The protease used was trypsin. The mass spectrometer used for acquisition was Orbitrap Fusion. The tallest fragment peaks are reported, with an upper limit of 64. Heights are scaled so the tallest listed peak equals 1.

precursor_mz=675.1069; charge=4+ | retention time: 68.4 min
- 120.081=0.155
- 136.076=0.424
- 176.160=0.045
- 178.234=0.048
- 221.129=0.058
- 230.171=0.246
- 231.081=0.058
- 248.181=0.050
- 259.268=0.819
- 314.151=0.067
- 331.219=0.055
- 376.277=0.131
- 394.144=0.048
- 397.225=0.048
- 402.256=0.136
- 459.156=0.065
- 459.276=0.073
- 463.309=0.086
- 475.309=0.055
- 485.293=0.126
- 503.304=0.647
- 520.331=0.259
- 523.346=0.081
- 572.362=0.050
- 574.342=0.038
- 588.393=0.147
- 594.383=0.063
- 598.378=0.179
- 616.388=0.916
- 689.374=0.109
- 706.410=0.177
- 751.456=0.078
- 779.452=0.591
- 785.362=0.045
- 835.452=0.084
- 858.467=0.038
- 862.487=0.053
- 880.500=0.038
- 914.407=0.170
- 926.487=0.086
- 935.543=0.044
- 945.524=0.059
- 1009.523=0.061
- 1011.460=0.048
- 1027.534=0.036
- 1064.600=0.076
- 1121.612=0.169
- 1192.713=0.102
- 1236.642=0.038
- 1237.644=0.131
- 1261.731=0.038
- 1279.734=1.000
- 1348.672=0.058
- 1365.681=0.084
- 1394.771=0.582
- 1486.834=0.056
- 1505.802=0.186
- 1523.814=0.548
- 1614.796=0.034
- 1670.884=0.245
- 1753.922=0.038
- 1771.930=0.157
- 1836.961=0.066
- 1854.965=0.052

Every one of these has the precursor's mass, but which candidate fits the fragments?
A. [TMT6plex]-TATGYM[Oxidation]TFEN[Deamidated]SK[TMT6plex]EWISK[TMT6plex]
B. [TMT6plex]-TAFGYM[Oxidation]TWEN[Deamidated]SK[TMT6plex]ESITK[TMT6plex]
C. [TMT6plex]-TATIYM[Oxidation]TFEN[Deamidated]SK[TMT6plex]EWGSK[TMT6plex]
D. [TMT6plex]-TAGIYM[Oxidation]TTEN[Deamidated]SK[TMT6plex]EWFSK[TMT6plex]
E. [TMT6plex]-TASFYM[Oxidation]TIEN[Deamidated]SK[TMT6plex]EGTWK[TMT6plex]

Select C ([TMT6plex]-TATIYM[Oxidation]TFEN[Deamidated]SK[TMT6plex]EWGSK[TMT6plex]).

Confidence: good, 95%
Peak identities: 120.081 (immonium F); 136.076 (immonium Y); 230.171 (whole tag); 331.219 (b1); 376.277 (y1); 402.256 (b2); 463.309 (y2); 475.309 (a3); 485.293 (b3-H2O); 503.304 (b3); 520.331 (y3); 574.342 (SK[TMT6plex]E internal); 588.393 (a4); 598.378 (b4-H2O); 616.388 (b4); 706.410 (y4); 751.456 (a5); 779.452 (b5); 835.452 (y5); 862.487 (b6-CH4SO); 926.487 (b6); 1009.523 (b7-H2O); 1027.534 (b7); 1192.713 (y6); 1261.731 (y7-H2O); 1279.734 (y7); 1394.771 (y8); 1505.802 (y9-H2O); 1523.814 (y9); 1670.884 (y10); 1753.922 (y11-H2O); 1771.930 (y11); 1854.965 (y12-CH4SO)